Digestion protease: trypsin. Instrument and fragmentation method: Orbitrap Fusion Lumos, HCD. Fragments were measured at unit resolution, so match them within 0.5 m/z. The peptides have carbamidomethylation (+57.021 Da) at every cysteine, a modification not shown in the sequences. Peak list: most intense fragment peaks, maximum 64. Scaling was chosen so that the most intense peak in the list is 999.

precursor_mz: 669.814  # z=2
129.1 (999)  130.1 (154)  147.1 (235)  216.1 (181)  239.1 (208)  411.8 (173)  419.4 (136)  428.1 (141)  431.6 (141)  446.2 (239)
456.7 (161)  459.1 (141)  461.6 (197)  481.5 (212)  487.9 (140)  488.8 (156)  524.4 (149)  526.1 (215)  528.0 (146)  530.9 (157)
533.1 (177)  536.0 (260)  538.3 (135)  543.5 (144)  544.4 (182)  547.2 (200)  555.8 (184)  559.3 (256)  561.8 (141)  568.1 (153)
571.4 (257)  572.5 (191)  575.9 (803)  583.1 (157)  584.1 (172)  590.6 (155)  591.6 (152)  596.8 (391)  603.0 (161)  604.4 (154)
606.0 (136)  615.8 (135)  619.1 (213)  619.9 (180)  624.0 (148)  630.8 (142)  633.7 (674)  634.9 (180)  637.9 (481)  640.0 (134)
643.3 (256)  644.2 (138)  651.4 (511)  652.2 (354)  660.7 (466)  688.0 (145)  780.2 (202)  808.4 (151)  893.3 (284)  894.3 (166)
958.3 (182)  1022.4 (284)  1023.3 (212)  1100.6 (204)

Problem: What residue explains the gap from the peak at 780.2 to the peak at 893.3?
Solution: It works out to 113.1, which fits leucine or isoleucine (L/I) (residue mass 113.1).

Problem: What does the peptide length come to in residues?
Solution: The peptide has 11 residues.

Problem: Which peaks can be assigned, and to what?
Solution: 147.1 -> y1 +K | 651.4 -> y5 | 780.2 -> y6 +E | 893.3 -> y7 +L | 1022.4 -> y8 +E | 575.9 -> y9^2 +K | 446.2 -> b4 | 559.3 -> b5 +L | 596.8 -> b10^2 | 129.1 -> y1-18 | 428.1 -> b4-18 | 660.7 -> p-18^2 | 894.3 -> y7 13C | 1023.3 -> y8 13C

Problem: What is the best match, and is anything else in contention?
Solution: TSKELEDM(+15.99)NQK
Confidence in the match: near certain

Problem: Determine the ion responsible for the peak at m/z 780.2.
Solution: That's y6 at m/z 780.2, in other words the last 6 residues (EDMNQK), charge 1+.